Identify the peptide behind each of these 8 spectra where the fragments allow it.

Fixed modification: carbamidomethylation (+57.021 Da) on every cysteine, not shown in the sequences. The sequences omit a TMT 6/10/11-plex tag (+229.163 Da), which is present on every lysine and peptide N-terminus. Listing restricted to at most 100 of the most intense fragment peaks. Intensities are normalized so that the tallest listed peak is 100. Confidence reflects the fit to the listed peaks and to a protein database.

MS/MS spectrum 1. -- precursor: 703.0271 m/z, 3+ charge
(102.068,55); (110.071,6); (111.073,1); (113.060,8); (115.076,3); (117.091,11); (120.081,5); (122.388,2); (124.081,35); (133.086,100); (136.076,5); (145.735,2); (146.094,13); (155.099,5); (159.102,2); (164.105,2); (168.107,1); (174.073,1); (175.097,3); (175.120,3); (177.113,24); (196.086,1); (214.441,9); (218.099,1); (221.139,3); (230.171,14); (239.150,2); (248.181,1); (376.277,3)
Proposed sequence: no confident match

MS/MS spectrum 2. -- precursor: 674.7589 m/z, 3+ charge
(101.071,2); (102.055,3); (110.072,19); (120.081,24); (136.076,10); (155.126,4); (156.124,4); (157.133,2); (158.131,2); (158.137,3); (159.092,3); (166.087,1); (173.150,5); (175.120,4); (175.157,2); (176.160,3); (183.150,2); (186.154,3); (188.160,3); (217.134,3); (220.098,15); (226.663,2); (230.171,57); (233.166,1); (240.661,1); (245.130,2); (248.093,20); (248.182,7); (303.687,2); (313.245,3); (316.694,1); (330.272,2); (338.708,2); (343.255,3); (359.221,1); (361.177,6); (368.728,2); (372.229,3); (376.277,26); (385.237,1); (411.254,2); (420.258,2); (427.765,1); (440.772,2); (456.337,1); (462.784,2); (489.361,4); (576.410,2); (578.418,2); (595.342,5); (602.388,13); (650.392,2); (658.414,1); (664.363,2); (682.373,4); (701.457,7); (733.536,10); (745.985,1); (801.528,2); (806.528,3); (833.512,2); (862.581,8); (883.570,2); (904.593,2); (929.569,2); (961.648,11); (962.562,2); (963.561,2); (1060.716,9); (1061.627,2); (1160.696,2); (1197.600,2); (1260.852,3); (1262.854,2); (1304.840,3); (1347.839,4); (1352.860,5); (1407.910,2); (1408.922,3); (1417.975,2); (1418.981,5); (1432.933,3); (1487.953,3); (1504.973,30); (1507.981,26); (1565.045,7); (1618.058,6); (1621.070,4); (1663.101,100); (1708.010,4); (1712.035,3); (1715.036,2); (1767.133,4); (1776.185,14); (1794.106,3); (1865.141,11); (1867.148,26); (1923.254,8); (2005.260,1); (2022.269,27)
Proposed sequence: none found

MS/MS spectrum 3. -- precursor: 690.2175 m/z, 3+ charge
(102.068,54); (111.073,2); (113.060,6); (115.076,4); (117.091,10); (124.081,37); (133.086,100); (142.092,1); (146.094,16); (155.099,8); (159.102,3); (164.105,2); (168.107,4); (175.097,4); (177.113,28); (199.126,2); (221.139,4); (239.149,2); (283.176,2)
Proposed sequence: unknown

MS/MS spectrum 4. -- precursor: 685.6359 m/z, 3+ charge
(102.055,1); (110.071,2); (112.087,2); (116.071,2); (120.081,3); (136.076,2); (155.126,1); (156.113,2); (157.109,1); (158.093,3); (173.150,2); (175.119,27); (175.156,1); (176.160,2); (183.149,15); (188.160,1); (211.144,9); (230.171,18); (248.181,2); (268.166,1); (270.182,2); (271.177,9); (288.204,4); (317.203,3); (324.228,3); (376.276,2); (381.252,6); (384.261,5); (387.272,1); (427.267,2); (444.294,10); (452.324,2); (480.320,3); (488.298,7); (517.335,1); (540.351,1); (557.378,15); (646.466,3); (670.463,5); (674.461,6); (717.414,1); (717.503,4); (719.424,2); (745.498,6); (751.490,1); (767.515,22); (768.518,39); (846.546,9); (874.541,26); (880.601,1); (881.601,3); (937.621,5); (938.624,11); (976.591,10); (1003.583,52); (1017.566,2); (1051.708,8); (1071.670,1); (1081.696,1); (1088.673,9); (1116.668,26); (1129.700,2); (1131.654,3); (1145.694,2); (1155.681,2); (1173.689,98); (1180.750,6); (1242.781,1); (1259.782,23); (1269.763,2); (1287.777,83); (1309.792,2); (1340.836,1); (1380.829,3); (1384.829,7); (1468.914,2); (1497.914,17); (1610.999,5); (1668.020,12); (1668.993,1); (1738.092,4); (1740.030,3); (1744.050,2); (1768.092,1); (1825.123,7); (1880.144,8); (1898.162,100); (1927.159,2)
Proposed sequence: no confident match

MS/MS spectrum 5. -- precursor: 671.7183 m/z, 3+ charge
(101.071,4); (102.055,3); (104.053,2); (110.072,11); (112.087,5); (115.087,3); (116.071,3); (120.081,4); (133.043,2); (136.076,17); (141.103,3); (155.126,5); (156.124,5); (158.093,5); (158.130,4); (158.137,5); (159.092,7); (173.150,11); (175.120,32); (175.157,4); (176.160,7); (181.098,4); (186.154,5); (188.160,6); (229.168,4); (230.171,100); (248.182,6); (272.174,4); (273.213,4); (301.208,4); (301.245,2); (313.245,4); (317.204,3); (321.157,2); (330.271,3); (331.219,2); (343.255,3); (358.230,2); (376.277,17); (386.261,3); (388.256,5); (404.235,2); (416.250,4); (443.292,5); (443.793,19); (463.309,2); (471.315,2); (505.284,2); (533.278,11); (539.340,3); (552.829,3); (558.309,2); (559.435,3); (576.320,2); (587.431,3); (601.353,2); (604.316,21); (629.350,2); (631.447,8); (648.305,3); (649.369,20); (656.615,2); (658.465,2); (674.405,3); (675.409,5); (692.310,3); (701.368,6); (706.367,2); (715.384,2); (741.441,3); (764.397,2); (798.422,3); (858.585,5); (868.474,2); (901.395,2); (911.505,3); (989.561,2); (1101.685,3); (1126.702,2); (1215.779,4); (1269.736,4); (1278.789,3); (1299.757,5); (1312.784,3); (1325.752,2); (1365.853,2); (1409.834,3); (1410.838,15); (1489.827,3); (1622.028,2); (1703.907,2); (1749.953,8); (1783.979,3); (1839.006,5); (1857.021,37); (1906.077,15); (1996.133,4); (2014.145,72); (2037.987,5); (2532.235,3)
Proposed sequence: not identified

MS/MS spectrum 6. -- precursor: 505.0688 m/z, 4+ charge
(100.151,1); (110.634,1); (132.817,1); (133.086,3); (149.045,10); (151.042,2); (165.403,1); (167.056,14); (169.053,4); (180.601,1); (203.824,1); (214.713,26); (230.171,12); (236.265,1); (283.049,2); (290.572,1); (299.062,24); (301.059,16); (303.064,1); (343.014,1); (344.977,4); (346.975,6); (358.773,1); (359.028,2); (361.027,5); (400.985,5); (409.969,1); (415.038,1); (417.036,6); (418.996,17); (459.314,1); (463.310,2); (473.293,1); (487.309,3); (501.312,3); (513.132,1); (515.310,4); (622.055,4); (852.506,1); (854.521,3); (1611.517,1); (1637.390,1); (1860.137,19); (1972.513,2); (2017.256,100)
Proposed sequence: KEANQAPKSK
How sure: low, 45%
What each peak is: 463.310 -> y2, 459.314 -> y4++, 515.310 -> b5++, 2017.256 -> precursor, 230.171 -> intact tag

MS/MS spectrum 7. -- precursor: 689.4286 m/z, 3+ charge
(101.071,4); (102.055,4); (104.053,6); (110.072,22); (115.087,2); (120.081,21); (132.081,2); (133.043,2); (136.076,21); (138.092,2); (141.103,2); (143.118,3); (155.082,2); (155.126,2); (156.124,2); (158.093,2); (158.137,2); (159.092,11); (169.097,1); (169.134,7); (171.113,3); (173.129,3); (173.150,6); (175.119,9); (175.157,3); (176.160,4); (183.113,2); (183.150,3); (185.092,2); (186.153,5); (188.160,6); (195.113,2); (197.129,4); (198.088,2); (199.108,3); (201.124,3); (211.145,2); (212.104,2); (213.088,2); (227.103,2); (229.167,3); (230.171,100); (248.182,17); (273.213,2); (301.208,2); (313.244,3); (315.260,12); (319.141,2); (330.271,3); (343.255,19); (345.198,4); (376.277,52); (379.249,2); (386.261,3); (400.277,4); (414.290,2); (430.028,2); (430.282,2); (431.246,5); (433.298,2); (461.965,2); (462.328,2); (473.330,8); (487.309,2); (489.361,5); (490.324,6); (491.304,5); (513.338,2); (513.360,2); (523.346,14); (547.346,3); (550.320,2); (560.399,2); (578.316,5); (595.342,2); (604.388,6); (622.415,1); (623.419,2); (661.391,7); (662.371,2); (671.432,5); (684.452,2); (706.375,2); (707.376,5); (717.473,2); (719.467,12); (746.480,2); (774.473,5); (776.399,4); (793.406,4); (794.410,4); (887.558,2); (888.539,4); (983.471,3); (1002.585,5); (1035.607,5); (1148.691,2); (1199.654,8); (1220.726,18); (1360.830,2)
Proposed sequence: none found

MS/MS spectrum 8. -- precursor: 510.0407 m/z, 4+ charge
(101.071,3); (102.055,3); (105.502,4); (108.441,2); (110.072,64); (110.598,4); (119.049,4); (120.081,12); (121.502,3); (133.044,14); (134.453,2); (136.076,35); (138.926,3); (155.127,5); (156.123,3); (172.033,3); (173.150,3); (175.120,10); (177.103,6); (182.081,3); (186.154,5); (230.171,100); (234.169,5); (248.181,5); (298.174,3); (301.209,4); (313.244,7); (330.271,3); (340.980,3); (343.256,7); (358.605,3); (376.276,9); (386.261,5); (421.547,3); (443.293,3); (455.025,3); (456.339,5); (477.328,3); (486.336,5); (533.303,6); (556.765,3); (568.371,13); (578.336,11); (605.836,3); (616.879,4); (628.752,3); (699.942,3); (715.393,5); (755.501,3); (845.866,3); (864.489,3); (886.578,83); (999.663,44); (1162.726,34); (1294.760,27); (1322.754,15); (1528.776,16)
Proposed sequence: ALKDLYCHKSD
How sure: high, 90%
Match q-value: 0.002; Residues the ladder does not order: L2-D4, K9-D11
What each peak is: 578.336 -> y3, 715.393 -> y4, 301.209 -> b1, 886.578 -> b4, 999.663 -> b5, 1162.726 -> b6, 1322.754 -> b7, 1294.760 -> a7, 110.072 -> immonium H, 133.044 -> immonium C(cam), 136.076 -> immonium Y, 230.171 -> intact tag

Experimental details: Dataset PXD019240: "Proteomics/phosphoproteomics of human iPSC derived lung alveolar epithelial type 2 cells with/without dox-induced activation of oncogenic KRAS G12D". The sample was taken from Homo sapiens. Protease for the digest: trypsin. Spectrometer: Q Exactive HF-X. Fragment m/z values are singly charged equivalents where a charge could be assigned, and as recorded otherwise.